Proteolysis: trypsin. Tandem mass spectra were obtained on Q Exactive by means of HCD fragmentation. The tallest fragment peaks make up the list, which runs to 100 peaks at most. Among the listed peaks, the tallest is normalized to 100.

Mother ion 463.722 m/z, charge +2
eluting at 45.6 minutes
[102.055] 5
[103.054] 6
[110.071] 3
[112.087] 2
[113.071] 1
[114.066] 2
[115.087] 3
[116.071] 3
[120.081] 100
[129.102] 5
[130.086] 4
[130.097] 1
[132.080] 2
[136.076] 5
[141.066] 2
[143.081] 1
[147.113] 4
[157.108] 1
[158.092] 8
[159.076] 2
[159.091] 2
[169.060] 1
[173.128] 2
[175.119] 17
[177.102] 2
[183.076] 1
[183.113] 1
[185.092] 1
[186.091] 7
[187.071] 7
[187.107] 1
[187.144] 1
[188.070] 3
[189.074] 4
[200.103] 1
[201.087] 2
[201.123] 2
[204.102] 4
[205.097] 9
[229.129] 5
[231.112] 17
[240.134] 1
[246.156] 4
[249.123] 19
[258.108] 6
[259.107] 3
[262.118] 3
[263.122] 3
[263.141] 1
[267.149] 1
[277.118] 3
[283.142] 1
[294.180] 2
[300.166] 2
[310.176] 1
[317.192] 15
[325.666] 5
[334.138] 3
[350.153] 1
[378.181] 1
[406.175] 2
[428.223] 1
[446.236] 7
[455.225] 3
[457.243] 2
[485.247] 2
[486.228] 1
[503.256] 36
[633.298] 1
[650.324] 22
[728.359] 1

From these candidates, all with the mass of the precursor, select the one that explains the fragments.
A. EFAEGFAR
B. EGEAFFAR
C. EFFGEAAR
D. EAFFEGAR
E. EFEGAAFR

C, namely EFFGEAAR. The matched b and y ions number 5 for A, 3 for B, 8 for C, 3 for D and 4 for E.

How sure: firm
Assignments: 102.06 -> a1+, 112.09 -> imm R-NH3, 115.09 -> internal-AA-CO, 120.08 -> imm F, 143.08 -> internal-AA, 157.11 -> y1-H2O+, 158.09 -> y1-NH3+, 159.08 -> internal-GE-CO, 169.06 -> internal-GE-H2O, 175.12 -> y1+, 177.10 -> internal-FG-CO, 183.08 -> internal-EA-H2O, 187.07 -> internal-GE, 201.09 -> internal-EA, 205.10 -> internal-FG, 229.13 -> y2-NH3+, 246.16 -> y2+, 249.12 -> a2+, 258.11 -> internal-GEA, 259.11 -> b2-H2O+, 277.12 -> b2+, 300.17 -> y3-NH3+, 317.19 -> y3+, 325.67 -> y6++, 334.14 -> internal-FGE, 406.18 -> b3-H2O+, 428.22 -> y4-H2O+, 446.24 -> y4+, 485.25 -> y5-H2O+, 486.23 -> y5-NH3+, 503.26 -> y5+, 633.30 -> y6-NH3+, 650.32 -> y6+